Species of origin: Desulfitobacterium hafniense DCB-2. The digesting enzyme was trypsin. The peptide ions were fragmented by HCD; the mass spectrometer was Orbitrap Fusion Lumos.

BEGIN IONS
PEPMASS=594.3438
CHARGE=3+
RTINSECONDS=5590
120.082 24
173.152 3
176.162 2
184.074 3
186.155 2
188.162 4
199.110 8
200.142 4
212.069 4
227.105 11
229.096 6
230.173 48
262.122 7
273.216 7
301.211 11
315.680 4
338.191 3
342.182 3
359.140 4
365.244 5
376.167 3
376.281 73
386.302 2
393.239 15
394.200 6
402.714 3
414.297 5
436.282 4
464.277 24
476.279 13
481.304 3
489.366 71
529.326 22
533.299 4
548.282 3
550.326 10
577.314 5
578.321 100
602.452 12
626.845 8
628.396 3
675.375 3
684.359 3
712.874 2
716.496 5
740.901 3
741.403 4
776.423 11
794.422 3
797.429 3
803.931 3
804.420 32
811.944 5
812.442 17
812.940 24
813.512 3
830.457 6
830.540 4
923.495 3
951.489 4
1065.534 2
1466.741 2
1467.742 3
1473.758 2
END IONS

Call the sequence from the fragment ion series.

The precursor has m/z 594.3438 and charge 3+, which gives a neutral mass of 1780.010 Da.

y fragments, read from the C-terminus, starting with one water and one proton (19.018):
y1 376.281: +357.263 = K(+229.16)
y2 489.366: +113.085 = L/I
y3 602.452: +113.086 = L/I
y4 716.496: +114.044 = N
y5 830.540: +114.044 = N
End of the y ladder to MH+: 950.48 = residues left unassigned

b series read N-terminus first; origin at a proton (1.007):
b1 393.239: +392.232 = Y with the terminal +229.16
b2 464.277: +71.038 = A
b3 578.321: +114.044 = N
b4 675.375: +97.054 = P
b5 804.420: +129.045 = E
b6 951.489: +147.069 = F
b7 1065.534: +114.045 = N

The peptide matched here is (+229.16)-YANPEFNNLIK(+229.16); its mass is calculated as 1779.993 Da. The mass differences alone cannot distinguish L from I.

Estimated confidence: high
Assigned peaks: 120.08 (imm. F); 199.11 (int(PE-CO)); 227.11 (int(PE)); 229.10 (int(NN)); 230.17 (intact tag); 262.12 (int(FN)); 342.18 (int(NNL)); 365.24 (a1); 376.17 (int(FNN)); 376.28 (y1); 393.24 (b1); 436.28 (a2); 464.28 (b2); 489.37 (y2); 550.33 (a3); 578.32 (b3); 602.45 (y3); 675.38 (b4); 716.50 (y4); 776.42 (a5); 804.42 (b5); 813.51 (y5-NH3); 830.54 (y5); 923.50 (a6); 951.49 (b6); 1065.53 (b7)